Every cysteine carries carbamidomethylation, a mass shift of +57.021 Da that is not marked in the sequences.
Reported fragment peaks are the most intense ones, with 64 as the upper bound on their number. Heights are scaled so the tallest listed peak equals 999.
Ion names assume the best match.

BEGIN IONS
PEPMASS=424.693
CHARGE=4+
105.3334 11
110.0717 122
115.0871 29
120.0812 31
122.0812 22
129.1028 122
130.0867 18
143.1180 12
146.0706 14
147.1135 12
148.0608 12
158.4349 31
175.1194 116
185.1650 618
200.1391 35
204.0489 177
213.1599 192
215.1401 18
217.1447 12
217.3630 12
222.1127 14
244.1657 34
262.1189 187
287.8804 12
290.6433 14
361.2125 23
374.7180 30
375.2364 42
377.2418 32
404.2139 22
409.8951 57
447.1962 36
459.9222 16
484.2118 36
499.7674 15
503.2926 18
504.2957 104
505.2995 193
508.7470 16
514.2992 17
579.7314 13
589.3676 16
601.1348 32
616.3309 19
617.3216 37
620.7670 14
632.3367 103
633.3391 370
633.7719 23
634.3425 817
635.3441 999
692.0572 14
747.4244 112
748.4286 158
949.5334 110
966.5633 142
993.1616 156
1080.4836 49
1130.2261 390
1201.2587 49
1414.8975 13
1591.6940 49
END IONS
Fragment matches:
mz,ion
175.1194,y1
222.1127,y3++
290.6433,y4++
1080.4836,y8
620.7670,y9++
447.1962,y10+++
200.1391,a2
110.0717,imm. H
ID: NLEVCPKCDHHMR, 90%
Modifications: only the fixed ones
Molecular formula: C68H110N24O21S3
Calculated mass: 1694.7440 Da
Explained intensity: 6%
Bonds covered: 6 of 12
From protein: Acetyl-coenzyme A carboxylase carboxyl transferase subunit beta (accD, P0A9Q6)
Location: 42-54
Taxon: Escherichia coli
Neutral mass: 1694.743 Da
Order not fixed by the main ion series: N1-E3, P6-D9, H11-M12

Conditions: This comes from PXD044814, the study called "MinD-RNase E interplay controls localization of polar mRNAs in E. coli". The sample was obtained from Escherichia coli. The protein sample was treated with trypsin for digestion. The instrument was Q Exactive Plus. The software merged each recognised isotope cluster into one peak at charge 1.